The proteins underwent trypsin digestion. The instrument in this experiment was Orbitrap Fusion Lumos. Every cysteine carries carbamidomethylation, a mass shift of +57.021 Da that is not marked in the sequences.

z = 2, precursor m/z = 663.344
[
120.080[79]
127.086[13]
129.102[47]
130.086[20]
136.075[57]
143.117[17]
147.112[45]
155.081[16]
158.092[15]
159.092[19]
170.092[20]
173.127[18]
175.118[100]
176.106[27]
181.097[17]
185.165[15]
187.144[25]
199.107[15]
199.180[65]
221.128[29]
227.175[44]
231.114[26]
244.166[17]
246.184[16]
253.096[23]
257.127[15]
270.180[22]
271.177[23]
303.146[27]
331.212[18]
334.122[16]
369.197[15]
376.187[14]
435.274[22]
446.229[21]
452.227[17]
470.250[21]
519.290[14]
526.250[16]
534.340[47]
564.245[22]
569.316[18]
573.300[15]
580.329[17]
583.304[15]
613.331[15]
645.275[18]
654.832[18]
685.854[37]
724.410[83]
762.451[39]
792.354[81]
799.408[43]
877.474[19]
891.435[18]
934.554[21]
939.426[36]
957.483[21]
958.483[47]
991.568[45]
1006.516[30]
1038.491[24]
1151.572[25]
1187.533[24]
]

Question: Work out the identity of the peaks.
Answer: [(175.12, "y1 +R"), (534.34, "y4 +FVL"), (762.45, "y6 +LD"), (877.47, "y7 +D"), (1006.52, "y8 +E"), (564.25, "b4"), (792.35, "b6 +LD"), (939.43, "b7 +F"), (1038.49, "b8 +V"), (1151.57, "b9 +L"), (158.09, "y1-NH3"), (271.18, "y2-NH3"), (573.30, "y9-NH3^2"), (303.15, "b2-NH3"), (654.83, "precursor-NH3^2"), (376.19, "internal LDF"), (120.08, "F immonium"), (136.08, "Y immonium")]

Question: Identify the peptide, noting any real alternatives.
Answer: {"YREDLDFVLR": "99%"}

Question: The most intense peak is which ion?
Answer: The ion y1 gives the peak at m/z 175.118; it corresponds to the last residue (R), charge 1+.

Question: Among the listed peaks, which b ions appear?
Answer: b4, b6, b7, b8 and b9.

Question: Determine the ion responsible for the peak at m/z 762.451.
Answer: Ion y6 is the peak at m/z 762.451: the last 6 residues (LDFVLR), charge 1+.